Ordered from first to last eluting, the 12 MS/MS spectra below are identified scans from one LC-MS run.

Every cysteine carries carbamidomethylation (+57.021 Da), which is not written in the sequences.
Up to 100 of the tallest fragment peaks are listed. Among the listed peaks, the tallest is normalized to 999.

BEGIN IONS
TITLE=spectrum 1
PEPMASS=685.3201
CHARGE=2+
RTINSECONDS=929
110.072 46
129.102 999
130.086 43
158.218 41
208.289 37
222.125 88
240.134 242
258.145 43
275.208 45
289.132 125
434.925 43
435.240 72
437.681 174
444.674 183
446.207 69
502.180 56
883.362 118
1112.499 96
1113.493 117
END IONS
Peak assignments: y1-H2O 129.102, y1-NH3 130.086, b2-H2O 240.134, b2 258.145, y2 275.208, y3 435.240, y10 1112.499, y10 isotope 1113.493
Suggested sequence: EKTGAGMMECKK
Match probability: 0.90
Error: +4.1 ppm; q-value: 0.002; Order not shown by the fragments: E1-K2, T3-E9

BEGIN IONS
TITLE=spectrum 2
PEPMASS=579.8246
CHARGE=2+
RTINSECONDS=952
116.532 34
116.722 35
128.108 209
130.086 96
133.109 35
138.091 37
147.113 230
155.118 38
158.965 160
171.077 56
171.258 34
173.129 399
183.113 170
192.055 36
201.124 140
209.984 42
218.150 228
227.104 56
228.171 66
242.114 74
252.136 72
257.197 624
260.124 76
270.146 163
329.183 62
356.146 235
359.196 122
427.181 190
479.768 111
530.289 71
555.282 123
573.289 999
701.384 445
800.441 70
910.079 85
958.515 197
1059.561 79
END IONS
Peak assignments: y1-NH3 130.086, y1 147.113, a2 173.129, b2-H2O 183.113, b2 201.124, y2 218.150, internal PE 227.104, internal VK 228.171, internal TSA-H2O 242.114, internal TSA 260.124, b3-H2O 270.146, y3-H2O 329.183, internal PEE 356.146, b4 359.196, internal PEEA 427.181, y9++ 479.768, y10++ 530.289, y5-H2O 555.282, y5 573.289, y6 701.384, y9 958.515, y10 1059.561
Suggested sequence: VTSAVKPEEAK
Match probability: 0.99
Error: +4.7 ppm; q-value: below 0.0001; Order not shown by the fragments: S3-A4, P7-E9

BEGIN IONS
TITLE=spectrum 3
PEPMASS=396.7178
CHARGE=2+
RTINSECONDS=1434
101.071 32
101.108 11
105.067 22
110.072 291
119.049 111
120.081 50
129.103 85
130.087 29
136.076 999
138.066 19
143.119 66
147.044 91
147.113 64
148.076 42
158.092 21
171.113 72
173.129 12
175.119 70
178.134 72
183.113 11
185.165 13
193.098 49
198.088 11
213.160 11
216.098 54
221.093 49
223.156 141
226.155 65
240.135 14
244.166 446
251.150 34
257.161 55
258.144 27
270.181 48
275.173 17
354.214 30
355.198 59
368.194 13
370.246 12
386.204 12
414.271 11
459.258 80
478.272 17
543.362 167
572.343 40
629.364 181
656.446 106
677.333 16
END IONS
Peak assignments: immonium Q 101.071, immonium K 101.108, y1-H2O 129.103, y1-NH3 130.087, immonium Y 136.076, internal GL-CO 143.119, y1 147.113, internal GL 171.113, a2 193.098, internal SQ-H2O 198.088, internal SQ 216.098, b2 221.093, y2-H2O 226.155, internal GLS-H2O 240.135, y2 244.166, internal GLS 258.144, y3-H2O 354.214, y3-NH3 355.198, internal GLSQ 386.204, y4 459.258, y5 572.343, y6 629.364
Suggested sequence: YGLSQPK
Match probability: 0.99
Error: +4.2 ppm; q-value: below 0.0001; Order not shown by the fragments: S4-Q5

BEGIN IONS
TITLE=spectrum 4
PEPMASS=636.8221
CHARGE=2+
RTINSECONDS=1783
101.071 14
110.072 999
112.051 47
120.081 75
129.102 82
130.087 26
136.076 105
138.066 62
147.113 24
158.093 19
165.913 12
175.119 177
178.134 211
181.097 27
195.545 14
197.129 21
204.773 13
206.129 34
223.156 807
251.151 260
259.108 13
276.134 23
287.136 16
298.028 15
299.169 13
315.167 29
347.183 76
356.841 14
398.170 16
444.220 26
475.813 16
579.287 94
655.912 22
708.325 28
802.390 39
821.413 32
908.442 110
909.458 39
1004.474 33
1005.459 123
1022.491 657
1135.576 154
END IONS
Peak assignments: immonium Q 101.071, immonium H 110.072, immonium F 120.081, y1-NH3 158.093, y1 175.119, a2 223.156, b2 251.151, internal FQ 276.134, y2-NH3 287.136, internal INS 315.167, b3-H2O 347.183, y4 579.287, y5 708.325, y6 821.413, y7 908.442, y8-H2O 1004.474, y8-NH3 1005.459, y8 1022.491, y9 1135.576
Suggested sequence: HINSIEFQER
Match probability: 0.99
Error: +3.0 ppm; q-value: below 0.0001; Order not shown by the fragments: F7-E9

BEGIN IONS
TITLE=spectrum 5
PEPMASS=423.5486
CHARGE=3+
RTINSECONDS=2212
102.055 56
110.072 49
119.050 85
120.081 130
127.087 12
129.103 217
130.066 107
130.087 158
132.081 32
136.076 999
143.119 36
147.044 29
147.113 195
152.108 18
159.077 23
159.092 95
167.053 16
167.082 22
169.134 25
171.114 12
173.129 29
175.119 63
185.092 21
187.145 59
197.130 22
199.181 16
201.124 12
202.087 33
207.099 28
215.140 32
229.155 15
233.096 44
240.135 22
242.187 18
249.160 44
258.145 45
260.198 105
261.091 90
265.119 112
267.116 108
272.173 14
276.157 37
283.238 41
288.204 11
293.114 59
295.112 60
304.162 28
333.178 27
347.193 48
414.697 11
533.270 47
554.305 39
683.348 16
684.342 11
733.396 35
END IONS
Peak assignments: immonium E 102.055, y1-H2O 129.103, y2-NH3++ 130.066, y1-NH3 130.087, immonium Y 136.076, internal LG-CO 143.119, y1 147.113, immonium W 159.092, internal LG 171.114, internal TL-CO 187.145, internal TL-H2O 197.130, internal TL 215.140, y2-H2O 258.145, y2 276.157, y3 333.178, y6 733.396
Suggested sequence: TDRYWTLGEK
Match probability: 0.90
Error: +3.4 ppm; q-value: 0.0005; Order not shown by the fragments: T1-Y4, W5-L7

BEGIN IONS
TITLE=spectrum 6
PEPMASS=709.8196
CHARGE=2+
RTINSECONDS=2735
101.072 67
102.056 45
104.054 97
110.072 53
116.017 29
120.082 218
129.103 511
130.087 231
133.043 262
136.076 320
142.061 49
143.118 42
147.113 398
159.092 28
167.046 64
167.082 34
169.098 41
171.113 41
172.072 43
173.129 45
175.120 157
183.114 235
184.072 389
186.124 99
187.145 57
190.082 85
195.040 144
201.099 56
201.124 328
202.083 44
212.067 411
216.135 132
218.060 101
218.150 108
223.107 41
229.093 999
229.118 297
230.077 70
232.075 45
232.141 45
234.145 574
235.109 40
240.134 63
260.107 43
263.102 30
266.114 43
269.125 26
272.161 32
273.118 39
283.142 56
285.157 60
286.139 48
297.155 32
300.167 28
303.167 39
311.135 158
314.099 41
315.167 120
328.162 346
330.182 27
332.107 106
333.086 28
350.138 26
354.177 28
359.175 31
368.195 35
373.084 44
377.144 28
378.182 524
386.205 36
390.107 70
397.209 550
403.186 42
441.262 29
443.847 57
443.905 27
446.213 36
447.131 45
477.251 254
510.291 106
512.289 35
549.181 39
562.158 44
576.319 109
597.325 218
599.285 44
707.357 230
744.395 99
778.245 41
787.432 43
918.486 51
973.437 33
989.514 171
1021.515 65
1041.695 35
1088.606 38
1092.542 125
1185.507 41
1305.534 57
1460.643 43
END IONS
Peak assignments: immonium F 120.082, y1-H2O 129.103, y1-NH3 130.087, immonium C(cam) 133.043, immonium Y 136.076, y1 147.113, a2 201.124, y2-H2O 216.135, b2 229.118, y2 234.145, b3 286.139, internal DGC 333.086, internal DFS 350.138, internal NDF 377.144, internal CND 390.107, y3 397.209, internal DGCN 447.131, y4 510.291, y5 597.325, y6 744.395, b10 1185.507, y11 1305.534
Suggested sequence: IDGCNDFSIYSK
Match probability: 0.99
Error: +4.4 ppm; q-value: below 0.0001; Order not shown by the fragments: C4-D6
Probably co-isolated: NNVANSLMVVCAK, 2+, precursor 710.36. Ions: y2 218.150, b2 229.093, b3 328.162, y3 378.182, y4 477.251, y5 576.319, y6 707.357, y9 1021.515

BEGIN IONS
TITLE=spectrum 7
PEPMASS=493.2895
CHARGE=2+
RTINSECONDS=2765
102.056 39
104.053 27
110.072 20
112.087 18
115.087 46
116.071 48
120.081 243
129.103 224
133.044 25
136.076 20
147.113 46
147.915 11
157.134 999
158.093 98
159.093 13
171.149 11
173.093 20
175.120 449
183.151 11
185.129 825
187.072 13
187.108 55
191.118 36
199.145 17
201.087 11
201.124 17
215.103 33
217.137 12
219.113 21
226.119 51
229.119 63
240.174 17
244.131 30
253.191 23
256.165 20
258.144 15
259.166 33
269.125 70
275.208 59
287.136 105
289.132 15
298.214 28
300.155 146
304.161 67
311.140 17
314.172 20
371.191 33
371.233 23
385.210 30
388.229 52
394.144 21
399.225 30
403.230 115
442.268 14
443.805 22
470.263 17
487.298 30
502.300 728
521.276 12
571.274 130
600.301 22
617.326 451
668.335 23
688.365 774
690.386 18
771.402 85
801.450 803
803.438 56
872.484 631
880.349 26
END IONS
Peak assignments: immonium E 102.056, immonium R-NH3 112.087, a2 157.134, y1-NH3 158.093, internal VV-CO 171.149, y1 175.120, b2 185.129, internal AD 187.072, internal DV-CO 187.108, internal VV 199.145, internal VE-CO 201.124, internal DV 215.103, internal VE 229.119, internal ALA 256.165, y2-NH3 287.136, b3 298.214, internal LAD 300.155, y2 304.161, internal DVV 314.172, internal ALAD 371.191, internal ADVV 385.210, internal LADV 399.225, y3 403.230, y4 502.300, y5-NH3 600.301, y5 617.326, y6 688.365, y7 801.450, y8 872.484
Suggested sequence: IALADVVER
Match probability: 0.99
Error: +4.1 ppm; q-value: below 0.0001; Order not shown by the fragments: none

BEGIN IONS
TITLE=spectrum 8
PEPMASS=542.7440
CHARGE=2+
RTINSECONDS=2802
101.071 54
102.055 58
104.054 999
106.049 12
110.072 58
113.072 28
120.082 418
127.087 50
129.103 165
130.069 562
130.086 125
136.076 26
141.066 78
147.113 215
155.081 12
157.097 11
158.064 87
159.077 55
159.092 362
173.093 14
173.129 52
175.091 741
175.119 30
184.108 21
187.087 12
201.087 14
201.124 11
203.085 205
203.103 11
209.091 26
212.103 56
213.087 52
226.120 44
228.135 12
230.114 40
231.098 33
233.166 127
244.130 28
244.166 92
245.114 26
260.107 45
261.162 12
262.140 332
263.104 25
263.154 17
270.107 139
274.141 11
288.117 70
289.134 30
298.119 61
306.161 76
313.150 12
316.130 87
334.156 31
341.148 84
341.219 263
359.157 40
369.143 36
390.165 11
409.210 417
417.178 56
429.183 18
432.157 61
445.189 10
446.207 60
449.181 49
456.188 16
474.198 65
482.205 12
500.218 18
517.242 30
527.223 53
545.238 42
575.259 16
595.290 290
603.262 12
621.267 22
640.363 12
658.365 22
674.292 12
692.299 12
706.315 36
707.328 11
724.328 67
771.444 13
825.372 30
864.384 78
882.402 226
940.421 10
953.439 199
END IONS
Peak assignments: immonium E 102.055, immonium M 104.054, immonium F 120.082, y1-H2O 129.103, y1-NH3 130.086, internal GT-H2O 141.066, y1 147.113, internal GT 159.077, immonium W 159.092, a2 175.091, b2 203.085, internal TE-CO 203.103, internal AGT-H2O 212.103, internal TE-H2O 213.087, internal AGT 230.114, internal TE 231.098, y2-H2O 244.130, y2-NH3 245.114, b3 260.107, y2 262.140, internal FD 263.104, internal EW-H2O 298.119, internal WF-CO 306.161, internal EW 316.130, internal WF 334.156, internal AGTE 359.157, y3 409.210, internal TEW 417.178, internal WFD 449.181, internal GTEW 474.198, y4 595.290, y5-H2O 706.315, y5 724.328, y6 825.372, y7-H2O 864.384, y7 882.402, y8 953.439
Suggested sequence: MAGTEWFDK
Match probability: 0.99
Error: +3.6 ppm; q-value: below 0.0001; Order not shown by the fragments: none

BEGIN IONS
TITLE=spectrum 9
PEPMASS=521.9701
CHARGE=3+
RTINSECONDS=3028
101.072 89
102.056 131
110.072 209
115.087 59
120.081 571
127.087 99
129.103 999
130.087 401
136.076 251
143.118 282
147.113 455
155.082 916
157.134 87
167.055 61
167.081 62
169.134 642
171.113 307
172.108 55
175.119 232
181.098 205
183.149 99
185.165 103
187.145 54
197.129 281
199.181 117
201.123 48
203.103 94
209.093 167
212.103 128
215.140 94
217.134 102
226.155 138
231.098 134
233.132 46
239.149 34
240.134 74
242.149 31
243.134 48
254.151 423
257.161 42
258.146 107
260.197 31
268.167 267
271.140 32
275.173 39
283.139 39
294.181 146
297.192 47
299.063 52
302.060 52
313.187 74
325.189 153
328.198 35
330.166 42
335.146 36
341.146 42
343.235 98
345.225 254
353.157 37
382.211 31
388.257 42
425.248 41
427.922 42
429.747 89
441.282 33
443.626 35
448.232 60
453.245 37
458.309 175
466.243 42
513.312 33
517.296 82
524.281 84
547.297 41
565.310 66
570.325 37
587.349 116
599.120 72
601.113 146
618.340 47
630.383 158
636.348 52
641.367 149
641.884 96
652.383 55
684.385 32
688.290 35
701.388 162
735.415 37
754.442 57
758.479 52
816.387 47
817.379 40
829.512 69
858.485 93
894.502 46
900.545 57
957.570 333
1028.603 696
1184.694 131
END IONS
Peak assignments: a1 102.056, immonium H 110.072, immonium F 120.081, y1-H2O 129.103, y1-NH3 130.087, y1 147.113, y3++ 197.129, b2-H2O 209.093, internal PVA 268.167, y2 294.181, internal GGHT 353.157, y8++ 429.747, y8 858.485, y9 957.570, y10 1028.603
Suggested sequence: EPLPVAVGGHTIVFK
Match probability: 0.90
Error: +4.1 ppm; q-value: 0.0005; Order not shown by the fragments: E1-V5, G8-I12
Probably co-isolated: LGIPGVAGAAKLELQK, 3+, precursor 522.32. Ions: b2 171.113, y2 275.173, y3 388.257, y5 630.383, y6 758.479, y7 829.512

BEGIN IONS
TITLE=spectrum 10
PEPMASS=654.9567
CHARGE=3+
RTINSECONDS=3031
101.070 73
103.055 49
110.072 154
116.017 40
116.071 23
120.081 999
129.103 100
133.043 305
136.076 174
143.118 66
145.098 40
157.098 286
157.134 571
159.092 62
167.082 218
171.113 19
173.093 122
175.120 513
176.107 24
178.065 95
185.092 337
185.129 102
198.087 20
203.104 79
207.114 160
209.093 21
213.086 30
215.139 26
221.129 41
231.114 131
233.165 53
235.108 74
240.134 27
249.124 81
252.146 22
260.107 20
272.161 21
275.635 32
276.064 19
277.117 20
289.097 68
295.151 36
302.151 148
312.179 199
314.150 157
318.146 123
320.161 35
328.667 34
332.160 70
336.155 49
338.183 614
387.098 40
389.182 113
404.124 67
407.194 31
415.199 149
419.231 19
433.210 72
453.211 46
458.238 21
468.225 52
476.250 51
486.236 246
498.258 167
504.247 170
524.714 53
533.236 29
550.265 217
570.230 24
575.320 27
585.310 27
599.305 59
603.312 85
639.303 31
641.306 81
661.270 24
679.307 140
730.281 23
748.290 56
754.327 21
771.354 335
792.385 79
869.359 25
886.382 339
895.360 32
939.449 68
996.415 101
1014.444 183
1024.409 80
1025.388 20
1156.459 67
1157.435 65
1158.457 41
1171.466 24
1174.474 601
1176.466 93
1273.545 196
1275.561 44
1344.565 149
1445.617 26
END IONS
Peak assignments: immonium Q 101.070, immonium F 120.081, immonium C(cam) 133.043, immonium Y 136.076, y1 175.120, b2-NH3 240.134, y4++ 275.635, y2 338.183, internal QDC 404.124, y3 453.211, y4-NH3 533.236, y4 550.265, b5 661.270, y5 679.307, b6-H2O 730.281, b6 748.290, y6 792.385, b7 895.360, y7 939.449, a8 996.415, b8 1024.409, b9 1171.466
Suggested sequence: KQDCESFEFIEPDYR
Match probability: 0.99
Error: +0.9 ppm; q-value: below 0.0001; Order not shown by the fragments: K1-E5

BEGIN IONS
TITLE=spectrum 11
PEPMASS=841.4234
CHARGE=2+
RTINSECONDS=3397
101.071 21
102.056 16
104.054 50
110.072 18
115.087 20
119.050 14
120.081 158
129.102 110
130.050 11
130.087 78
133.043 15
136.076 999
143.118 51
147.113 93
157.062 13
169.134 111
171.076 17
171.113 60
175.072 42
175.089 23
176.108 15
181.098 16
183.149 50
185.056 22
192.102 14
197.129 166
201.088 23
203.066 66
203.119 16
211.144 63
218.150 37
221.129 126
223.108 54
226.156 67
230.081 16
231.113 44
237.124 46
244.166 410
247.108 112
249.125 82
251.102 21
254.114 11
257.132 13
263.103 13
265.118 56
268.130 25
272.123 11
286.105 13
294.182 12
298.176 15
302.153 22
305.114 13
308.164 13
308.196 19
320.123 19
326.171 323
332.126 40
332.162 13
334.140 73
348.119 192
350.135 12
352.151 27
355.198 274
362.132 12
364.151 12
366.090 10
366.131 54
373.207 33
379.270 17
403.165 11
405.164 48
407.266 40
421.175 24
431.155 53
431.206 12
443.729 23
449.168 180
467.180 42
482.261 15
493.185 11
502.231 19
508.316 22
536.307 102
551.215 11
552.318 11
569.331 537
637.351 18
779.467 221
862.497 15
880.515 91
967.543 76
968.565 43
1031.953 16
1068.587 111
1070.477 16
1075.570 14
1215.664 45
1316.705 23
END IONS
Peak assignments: immonium E 102.056, immonium F 120.081, y1-H2O 129.102, y1-NH3 130.087, immonium Y 136.076, y1 147.113, internal PV-CO 169.134, a2 175.072, internal PL-CO 183.149, b2-H2O 185.056, internal PV 197.129, b2 203.066, internal PL 211.144, internal TF-CO 221.129, internal SY-CO 223.108, y2-H2O 226.156, internal TF-H2O 231.113, internal YT-CO 237.124, y2 244.166, internal YT-H2O 247.108, internal TF 249.125, internal SY 251.102, internal YT 265.118, internal PLP 308.196, internal PVE 326.171, internal SYT-H2O 334.140, b3-H2O 348.119, internal SYT 352.151, y3-H2O 355.198, b3 366.131, y3 373.207, internal PLPV 407.266, b4-H2O 449.168, b4 467.180, internal PLPVE 536.307, y5 569.331, y7 779.467, y8-H2O 862.497, y8 880.515, y9 967.543, y10 1068.587, y11 1215.664, y12 1316.705
Suggested sequence: DSYTFTSTPLPVEPK
Match probability: 0.99
Error: +4.5 ppm; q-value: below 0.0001; Order not shown by the fragments: D1-S2, P9-L10, P11-V12

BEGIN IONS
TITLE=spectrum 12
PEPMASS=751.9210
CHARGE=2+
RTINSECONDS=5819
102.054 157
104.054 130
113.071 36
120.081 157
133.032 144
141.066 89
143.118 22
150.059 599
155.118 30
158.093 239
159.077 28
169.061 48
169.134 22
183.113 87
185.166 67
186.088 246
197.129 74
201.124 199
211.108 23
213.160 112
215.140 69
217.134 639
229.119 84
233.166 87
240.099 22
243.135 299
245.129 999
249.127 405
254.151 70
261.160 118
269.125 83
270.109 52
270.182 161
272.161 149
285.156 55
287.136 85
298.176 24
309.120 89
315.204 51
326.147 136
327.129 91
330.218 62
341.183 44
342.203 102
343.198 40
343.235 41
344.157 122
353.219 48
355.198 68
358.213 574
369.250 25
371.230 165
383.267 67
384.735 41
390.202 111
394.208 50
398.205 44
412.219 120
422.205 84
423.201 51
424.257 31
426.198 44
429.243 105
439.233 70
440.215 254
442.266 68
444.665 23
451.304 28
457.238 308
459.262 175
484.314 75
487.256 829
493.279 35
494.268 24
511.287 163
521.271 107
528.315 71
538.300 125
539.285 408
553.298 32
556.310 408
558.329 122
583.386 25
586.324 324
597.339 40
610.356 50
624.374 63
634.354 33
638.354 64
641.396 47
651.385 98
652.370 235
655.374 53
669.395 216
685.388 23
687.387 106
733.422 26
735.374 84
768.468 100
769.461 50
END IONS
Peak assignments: immonium E 102.054, immonium M 104.054, immonium F 120.081, y1 150.059, a2 158.093, b2-NH3 169.061, b2 186.088, y2 249.127, internal TGL-H2O 254.151, b3-H2O 269.125, b3-NH3 270.109, internal GLV 270.182, internal TGL 272.161, b3 287.136, b4-H2O 326.147, b4-NH3 327.129, internal LEV 342.203, internal ATGL 343.198, b4 344.157, internal PFL 358.213, internal TGLV 371.230, internal GLVI 383.267, internal FLE 390.202, a5 429.243, b5-H2O 439.233, b5-NH3 440.215, b5 457.238, internal PFLE 487.256, a6 528.315, b6-H2O 538.300, b6-NH3 539.285, b6 556.310, internal PFLEV 586.324, a7 641.396, b7-H2O 651.385, b7-NH3 652.370, b7 669.395, y6 735.374, b8 768.468
Suggested sequence: NATGLVIVPFLEVM
Match probability: 0.99
Error: +4.0 ppm; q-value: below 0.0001; Order not shown by the fragments: N1-A2, P9-E12

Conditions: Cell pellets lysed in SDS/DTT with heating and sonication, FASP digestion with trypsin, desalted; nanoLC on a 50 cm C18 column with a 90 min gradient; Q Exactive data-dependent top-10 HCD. Sample conditions: material: cell pellet. The proteins were cleaved with trypsin. The measurements were made on Q Exactive.